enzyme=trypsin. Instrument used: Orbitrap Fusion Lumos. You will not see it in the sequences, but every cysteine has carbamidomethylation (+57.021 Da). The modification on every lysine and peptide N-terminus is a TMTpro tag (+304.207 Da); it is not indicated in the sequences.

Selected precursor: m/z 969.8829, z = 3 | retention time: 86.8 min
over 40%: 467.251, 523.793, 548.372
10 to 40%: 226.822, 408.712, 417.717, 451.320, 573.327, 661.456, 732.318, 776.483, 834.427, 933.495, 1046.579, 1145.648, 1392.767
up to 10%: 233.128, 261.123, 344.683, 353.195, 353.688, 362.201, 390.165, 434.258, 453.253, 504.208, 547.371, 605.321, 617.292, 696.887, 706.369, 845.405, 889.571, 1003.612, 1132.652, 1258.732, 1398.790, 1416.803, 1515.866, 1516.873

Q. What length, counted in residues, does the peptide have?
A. Peptide length = 22 residues.

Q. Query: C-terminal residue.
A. Lysine, i.e. K.

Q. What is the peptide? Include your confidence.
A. EGGGTQVLVLTGVPYENLDLPK (confidence 0.99)

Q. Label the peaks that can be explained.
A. 233.128 -> internal-PY-CO | 261.123 -> internal-PY | 390.165 -> internal-PYE | 434.258 -> b1 | 451.320 -> y1 | 504.208 -> internal-PYEN | 548.372 -> y2 | 605.321 -> b4 | 617.292 -> internal-PYENL | 661.456 -> y3 | 696.887 -> y9 2+ | 706.369 -> b5 | 732.318 -> internal-PYENLD | 776.483 -> y4 | 834.427 -> b6 | 889.571 -> y5 | 933.495 -> b7 | 1003.612 -> y6 | 1046.579 -> b8 | 1132.652 -> y7 | 1145.648 -> b9 | 1258.732 -> b10 | 1392.767 -> y9 | 1398.790 -> b12-H2O | 1416.803 -> b12 | 1515.866 -> b13 | 1516.873 -> b13 13C

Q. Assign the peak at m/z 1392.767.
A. mz=1392.767; ion=y9; description=the last 9 residues (PYENLDLPK), charge 1+

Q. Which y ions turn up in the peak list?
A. y1, y2, y3, y4, y5, y6, y7 and y9.